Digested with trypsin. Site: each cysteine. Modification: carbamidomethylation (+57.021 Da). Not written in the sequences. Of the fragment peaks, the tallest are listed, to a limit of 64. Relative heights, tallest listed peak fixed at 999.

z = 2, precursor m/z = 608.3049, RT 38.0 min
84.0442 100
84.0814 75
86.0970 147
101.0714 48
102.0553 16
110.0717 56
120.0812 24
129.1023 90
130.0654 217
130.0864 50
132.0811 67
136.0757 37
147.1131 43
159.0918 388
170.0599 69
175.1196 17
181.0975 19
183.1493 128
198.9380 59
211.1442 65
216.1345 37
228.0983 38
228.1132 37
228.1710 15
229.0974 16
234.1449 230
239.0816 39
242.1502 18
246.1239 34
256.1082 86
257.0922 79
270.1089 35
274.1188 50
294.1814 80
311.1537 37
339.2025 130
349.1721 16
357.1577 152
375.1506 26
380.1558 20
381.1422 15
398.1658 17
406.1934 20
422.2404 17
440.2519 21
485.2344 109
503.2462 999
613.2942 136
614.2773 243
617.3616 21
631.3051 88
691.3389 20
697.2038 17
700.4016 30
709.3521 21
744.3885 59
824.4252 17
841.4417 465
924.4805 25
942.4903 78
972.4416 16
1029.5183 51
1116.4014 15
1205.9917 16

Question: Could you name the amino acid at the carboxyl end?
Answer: Lysine [K].

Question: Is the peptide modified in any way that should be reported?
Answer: Negative.

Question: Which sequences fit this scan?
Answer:
- WSTPIQPGDSK 99%

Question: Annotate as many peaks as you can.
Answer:
- 503.25: y5
- 841.44: y8
- 159.09: immonium W
- 614.28: y6-NH3
- 234.14: y2
- 357.16: b3-H2O
- 86.10: immonium L/I
- 613.29: y6-H2O
- 339.20: PIQ internal
- 183.15: PI-CO internal
- 485.23: y5-H2O
- 84.04: immonium Q-NH3
- 129.10: y1-H2O
- 631.31: y6
- 256.11: b2-H2O
- 942.49: y9
- 84.08: immonium K-NH3
- 211.14: PI internal
- 744.39: y7
- 1029.52: y10
- 274.12: b2
- 130.09: y1-NH3
- 101.07: immonium Q
- 147.11: y1
- 216.13: y2-H2O
- 270.11: PGD internal
- 246.12: a2
- 924.48: y9-H2O
- 440.25: TPIQ internal
- 406.19: y4
- 242.15: IQ internal
- 398.17: QPGD internal
- 349.17: y3

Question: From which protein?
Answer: Secreted phosphoprotein 1 (A0A5K4FAZ4), residues 167 to 177.

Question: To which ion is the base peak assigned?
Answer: The ion observed at m/z 503.2462 is y5. It represents the last 5 residues (PGDSK), charge 1+.